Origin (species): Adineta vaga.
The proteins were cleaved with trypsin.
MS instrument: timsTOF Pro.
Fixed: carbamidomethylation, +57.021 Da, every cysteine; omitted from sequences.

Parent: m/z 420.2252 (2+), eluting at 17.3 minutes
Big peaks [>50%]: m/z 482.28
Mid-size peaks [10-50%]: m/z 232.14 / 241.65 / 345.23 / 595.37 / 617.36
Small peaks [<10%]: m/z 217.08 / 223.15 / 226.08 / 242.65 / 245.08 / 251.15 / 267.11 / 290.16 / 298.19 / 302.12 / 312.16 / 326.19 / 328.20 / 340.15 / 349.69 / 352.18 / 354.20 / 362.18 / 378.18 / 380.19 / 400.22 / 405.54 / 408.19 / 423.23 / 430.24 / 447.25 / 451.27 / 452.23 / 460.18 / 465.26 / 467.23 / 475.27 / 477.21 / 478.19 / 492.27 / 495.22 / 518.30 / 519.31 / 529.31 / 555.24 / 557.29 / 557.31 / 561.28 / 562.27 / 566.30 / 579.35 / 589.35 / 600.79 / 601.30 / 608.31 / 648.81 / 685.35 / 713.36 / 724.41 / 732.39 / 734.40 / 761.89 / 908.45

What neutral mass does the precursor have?
It comes to 838.436 Da, via (m/z − 1.00728) × 2.

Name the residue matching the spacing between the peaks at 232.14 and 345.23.
The gap comes to 113.09. The residue that fits is leucine or isoleucine (L/I), residue mass 113.08.

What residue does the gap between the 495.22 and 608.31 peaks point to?
The interval measures 113.09 and matches leucine or isoleucine (L/I), residue mass 113.08.

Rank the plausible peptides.
DELHLGR - 0.99

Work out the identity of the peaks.
232.14 [y2 +GR] | 345.23 [y3 +L] | 482.28 [y4 +H] | 241.65 [y4++] | 595.37 [y5 +L] | 298.19 [y5++] | 724.41 [y6 +E] | 245.08 [b2 +DE] | 495.22 [b4 +LH] | 608.31 [b5 +L] | 328.20 [y3-NH3] | 465.26 [y4-NH3] | 477.21 [b4-H2O] | 217.08 [a2] | 467.23 [a4] | 251.15 [internal LH] | 362.18 [internal ELH-H2O] | 380.19 [internal ELH]